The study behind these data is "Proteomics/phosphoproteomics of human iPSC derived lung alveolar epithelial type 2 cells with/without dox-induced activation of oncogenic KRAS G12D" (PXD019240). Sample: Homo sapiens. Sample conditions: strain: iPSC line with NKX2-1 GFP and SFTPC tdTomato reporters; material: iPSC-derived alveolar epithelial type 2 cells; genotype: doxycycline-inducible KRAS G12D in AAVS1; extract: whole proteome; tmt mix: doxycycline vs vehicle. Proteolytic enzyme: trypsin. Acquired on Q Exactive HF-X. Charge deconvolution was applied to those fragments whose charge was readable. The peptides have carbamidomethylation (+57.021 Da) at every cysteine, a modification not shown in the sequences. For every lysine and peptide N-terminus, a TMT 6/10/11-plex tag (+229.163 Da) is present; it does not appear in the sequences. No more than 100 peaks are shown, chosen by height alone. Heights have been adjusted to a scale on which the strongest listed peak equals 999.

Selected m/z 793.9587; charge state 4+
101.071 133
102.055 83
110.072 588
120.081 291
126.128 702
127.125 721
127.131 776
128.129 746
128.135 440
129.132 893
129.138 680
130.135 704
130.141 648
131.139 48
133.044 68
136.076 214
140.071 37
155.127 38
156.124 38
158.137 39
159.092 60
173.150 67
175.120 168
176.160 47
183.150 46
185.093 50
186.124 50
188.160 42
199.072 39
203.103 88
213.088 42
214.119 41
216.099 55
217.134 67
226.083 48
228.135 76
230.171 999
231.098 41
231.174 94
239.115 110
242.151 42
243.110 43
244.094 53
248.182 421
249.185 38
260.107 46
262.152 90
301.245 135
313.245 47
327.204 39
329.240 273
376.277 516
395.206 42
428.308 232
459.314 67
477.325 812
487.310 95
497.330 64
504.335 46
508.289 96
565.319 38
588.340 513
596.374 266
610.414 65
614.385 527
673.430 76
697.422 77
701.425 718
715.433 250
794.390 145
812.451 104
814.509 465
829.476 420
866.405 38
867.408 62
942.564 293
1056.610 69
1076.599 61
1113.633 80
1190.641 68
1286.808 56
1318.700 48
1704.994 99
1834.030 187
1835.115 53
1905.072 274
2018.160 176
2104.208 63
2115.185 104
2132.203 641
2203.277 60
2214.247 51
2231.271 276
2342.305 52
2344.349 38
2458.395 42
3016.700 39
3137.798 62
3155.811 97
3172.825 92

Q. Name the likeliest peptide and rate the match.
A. VVCLIQNGSFKEALNVINTHTK
Estimated probability: 99%

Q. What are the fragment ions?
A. immonium Q 101.071; immonium E 102.055; immonium H 110.072; immonium F 120.081; tag reporter 126.128; tag reporter 127.125; tag reporter 127.131; tag reporter 128.129; tag reporter 128.135; tag reporter 129.132; tag reporter 129.138; tag reporter 130.135; tag reporter 130.141; tag reporter 131.139; immonium C(cam) 133.044; int. NV-CO 186.124; int. NV 214.119; int. NT 216.099; int. LN 228.135; intact tag 230.171; intact tag isotope 231.174; int. TH 239.115; int. IQ 242.151; int. QN 243.110; int. VC 260.107; a1 301.245; int. LNV 327.204; b1 329.240; y1 376.277; b2 428.308; y2-H2O 459.314; y2 477.325; int. KE 487.310; b3 588.340; y3-H2O 596.374; y3 614.385; a4 673.430; y4-H2O 697.422; b4 701.425; y4 715.433; y5-NH3 812.451; b5 814.509; y5 829.476; b6 942.564; b7 1056.610; b8 1113.633; b11 1704.994; b12 1834.030; b13 1905.072; b14 2018.160; a15 2104.208; b15-NH3 2115.185; b15 2132.203; a16 2203.277; b16-NH3 2214.247; b16 2231.271; y17-NH3 2342.305; b17 2344.349; b18 2458.395; p 3172.825

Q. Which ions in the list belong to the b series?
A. b1, b2, b3, b4, b5, b6, b7, b8, b11, b12, b13, b14, b15, b16, b17 and b18.

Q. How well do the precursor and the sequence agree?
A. The theoretical m/z is 793.9584, which gives an error of +0.3 ppm.